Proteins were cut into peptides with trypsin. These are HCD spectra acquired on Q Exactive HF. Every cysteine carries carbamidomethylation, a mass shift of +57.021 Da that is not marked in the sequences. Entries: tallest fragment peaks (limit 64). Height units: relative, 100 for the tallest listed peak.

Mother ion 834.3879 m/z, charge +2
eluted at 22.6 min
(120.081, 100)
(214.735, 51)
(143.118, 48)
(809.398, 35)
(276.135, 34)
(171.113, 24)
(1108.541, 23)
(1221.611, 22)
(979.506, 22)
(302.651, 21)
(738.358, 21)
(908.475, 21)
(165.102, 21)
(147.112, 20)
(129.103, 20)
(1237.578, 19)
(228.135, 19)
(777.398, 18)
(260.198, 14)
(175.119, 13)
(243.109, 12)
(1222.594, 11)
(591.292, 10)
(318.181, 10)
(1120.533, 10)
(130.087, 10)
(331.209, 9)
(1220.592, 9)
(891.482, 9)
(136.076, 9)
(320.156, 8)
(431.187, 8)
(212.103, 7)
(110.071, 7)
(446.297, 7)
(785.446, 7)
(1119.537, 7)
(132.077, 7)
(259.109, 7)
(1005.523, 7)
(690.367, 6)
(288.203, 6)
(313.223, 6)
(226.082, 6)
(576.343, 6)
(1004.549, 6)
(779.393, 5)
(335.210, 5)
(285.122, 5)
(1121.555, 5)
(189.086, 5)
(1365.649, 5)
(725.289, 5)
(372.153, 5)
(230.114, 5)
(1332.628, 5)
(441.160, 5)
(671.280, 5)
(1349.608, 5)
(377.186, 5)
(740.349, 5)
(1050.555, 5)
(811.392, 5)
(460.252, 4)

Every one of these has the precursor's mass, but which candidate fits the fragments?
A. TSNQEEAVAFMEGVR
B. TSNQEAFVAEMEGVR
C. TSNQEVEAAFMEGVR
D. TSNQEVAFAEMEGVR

A; TSNQEEAVAFMEGVR.

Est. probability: 99%
Peak assignments:
  120.081 F immonium
  175.119 y1
  189.086 b2
  285.122 b3-H2O
  331.209 y3
  372.153 int. NQE
  431.187 b4
  460.252 y4
  591.292 y5
  738.358 y6
  740.349 y13(2+)
  809.398 y7
  908.475 y8
  979.506 y9
  1108.541 y10
  1237.578 y11
  1365.649 y12
Likely co-fragmented peptide: GIFQTDNISDESVIK, 2+, precursor 833.42. Ions: y1 147.112, b2 171.113, y2 260.198, b3 318.181, y4 446.297, y6 690.367, y7 777.398